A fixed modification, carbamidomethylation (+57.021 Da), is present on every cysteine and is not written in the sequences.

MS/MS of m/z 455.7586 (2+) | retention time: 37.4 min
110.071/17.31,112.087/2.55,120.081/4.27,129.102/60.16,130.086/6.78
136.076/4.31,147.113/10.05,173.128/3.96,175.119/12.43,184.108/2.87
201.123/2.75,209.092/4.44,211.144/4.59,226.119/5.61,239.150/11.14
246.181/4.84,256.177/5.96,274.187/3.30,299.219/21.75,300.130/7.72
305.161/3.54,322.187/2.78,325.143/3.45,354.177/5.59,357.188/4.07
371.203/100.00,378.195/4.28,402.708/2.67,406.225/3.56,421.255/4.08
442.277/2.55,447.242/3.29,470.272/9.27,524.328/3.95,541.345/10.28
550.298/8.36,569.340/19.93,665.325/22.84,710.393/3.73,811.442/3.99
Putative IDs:
1) VTADHLVR | 90%
Mass error: -0.6 ppm | Bond coverage: 5 of 7 | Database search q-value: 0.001 | Neutral mass: 909.503 Da
Annotation: 110.071 = imm. H; 112.087 = imm. R-NH3; 173.128 = a2; 175.119 = y1; 201.123 = b2; 256.177 = y2-H2O; 274.187 = y2; 406.225 = y7++; 447.242 = precursor-NH3++; 524.328 = y4; 710.393 = y6; 811.442 = y7

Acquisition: Proteolysis: trypsin. The measurements used Orbitrap Exploris 480 as the mass spectrometer and HCD for fragmentation.